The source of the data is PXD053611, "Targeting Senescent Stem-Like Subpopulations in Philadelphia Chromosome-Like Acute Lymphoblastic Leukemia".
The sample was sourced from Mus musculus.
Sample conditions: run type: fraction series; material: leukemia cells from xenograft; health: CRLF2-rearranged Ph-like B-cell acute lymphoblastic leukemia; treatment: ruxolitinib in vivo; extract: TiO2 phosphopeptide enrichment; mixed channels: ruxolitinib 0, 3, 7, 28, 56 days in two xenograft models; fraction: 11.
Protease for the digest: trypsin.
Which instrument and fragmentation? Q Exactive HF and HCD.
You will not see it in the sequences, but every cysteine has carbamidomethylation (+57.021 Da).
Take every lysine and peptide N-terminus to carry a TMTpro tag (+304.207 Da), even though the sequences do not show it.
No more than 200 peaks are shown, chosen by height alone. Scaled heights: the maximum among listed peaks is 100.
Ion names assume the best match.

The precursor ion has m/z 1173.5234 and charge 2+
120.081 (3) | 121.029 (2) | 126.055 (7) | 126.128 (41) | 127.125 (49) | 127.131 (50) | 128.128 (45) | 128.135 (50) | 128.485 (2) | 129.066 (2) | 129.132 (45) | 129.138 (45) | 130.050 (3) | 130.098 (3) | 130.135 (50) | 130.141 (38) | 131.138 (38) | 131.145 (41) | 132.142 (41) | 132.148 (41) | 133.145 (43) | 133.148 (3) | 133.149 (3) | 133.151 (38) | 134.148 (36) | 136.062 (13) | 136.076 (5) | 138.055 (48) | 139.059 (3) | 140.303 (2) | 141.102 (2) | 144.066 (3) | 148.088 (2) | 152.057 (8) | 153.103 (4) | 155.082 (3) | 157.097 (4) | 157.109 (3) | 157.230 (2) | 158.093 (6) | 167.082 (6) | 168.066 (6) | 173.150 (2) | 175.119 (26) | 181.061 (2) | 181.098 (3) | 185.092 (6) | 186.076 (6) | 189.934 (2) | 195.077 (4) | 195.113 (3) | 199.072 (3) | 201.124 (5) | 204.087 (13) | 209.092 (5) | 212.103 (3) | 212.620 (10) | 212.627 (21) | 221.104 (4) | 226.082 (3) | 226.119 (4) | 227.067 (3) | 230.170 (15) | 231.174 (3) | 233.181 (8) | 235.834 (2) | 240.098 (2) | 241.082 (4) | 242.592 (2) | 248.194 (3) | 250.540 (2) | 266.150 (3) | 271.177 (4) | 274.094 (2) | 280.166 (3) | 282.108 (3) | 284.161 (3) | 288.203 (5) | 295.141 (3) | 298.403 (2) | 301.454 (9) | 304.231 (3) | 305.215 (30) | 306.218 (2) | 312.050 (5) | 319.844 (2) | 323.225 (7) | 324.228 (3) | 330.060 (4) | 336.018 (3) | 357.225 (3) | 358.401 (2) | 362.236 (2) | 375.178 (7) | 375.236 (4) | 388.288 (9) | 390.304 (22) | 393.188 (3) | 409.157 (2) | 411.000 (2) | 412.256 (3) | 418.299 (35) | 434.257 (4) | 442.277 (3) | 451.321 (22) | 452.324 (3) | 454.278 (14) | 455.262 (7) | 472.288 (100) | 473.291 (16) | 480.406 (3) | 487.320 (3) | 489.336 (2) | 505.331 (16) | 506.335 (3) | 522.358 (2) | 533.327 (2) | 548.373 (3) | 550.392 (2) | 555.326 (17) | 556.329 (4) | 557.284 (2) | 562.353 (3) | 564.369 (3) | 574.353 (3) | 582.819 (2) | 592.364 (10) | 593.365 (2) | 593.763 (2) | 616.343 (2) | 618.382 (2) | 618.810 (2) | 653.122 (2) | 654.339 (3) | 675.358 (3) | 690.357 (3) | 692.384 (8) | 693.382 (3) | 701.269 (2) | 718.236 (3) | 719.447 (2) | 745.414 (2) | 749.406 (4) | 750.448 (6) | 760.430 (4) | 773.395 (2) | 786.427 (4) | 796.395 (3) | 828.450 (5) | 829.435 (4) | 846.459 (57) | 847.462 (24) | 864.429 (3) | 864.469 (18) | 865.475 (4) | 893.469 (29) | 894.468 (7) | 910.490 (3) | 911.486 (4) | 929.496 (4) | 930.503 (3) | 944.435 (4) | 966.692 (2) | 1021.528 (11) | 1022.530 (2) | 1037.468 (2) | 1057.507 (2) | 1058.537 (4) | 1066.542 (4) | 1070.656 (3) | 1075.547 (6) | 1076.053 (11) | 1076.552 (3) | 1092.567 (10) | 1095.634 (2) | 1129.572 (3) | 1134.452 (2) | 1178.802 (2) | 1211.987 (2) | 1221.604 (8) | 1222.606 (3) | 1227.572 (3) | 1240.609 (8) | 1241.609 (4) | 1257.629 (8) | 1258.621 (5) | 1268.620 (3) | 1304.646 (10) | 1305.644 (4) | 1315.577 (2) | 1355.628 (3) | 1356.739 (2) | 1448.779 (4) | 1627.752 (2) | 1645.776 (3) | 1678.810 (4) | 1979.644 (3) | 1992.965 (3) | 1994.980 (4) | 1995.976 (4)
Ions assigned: 126.128 -> reporter, 127.125 -> reporter, 127.131 -> reporter, 128.128 -> reporter, 128.135 -> reporter, 129.132 -> reporter, 129.138 -> reporter, 130.135 -> reporter, 130.141 -> reporter, 131.138 -> reporter, 131.145 -> reporter, 132.142 -> reporter, 132.148 -> reporter, 133.145 -> reporter, 133.148 -> reporter, 133.149 -> reporter, 133.151 -> reporter, 134.148 -> reporter, 155.082 -> int PG, 157.097 -> int PS-CO, 157.109 -> y1-H2O, 158.093 -> y1-NH3, 167.082 -> int PS-H2O, 175.119 -> y1, 185.092 -> int PS, 201.124 -> int SL, 271.177 -> y2-NH3, 288.203 -> y2, 305.215 -> intact tag, 306.218 -> intact tag iso1, 357.225 -> y3-H2O, 375.236 -> y3, 390.304 -> a1, 418.299 -> b1, 454.278 -> y4-H2O, 455.262 -> y4-NH3, 472.288 -> y4, 473.291 -> y4 iso1, 487.320 -> b2-H2O, 505.331 -> b2, 506.335 -> b2 iso1, 555.326 -> y5-H3PO4, 556.329 -> y5-H3PO4 iso1, 564.369 -> a3, 574.353 -> b3-H2O, 592.364 -> b3, 593.365 -> b3 iso1, 692.384 -> y6-H3PO4, 693.382 -> y6-H3PO4 iso1, 749.406 -> y7-H3PO4, 760.430 -> b4-H2O, 846.459 -> y8-H3PO4, 847.462 -> y8-H3PO4 iso1, 865.475 -> a5, 893.469 -> b5, 894.468 -> b5 iso1, 944.435 -> y8, 1021.528 -> b6, 1022.530 -> b6 iso1, 1075.547 -> b7-NH3, 1076.552 -> b7-NH3 iso1, 1092.567 -> b7, 1221.604 -> b8, 1222.606 -> b8 iso1, 1304.646 -> b9-H3PO4, 1305.644 -> b9-H3PO4 iso1
Ranked matches:
  LSSWDQAET(ph)PGHT(ph)PSLR (0.90)
Elemental formula: C89[13C]7H151N25[15N]2O37P2; Monoisotopic mass: 2345.0415 Da; Mass error: -3.9 ppm; Share of listed intensity explained: 68%; Bonds covered: 12 of 16; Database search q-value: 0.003; From protein: Splicing factor 3B subunit 1 (Sf3b1, Q99NB9); Position in protein: 215-231; Species: Mus musculus; Observed mass: 2345.032 Da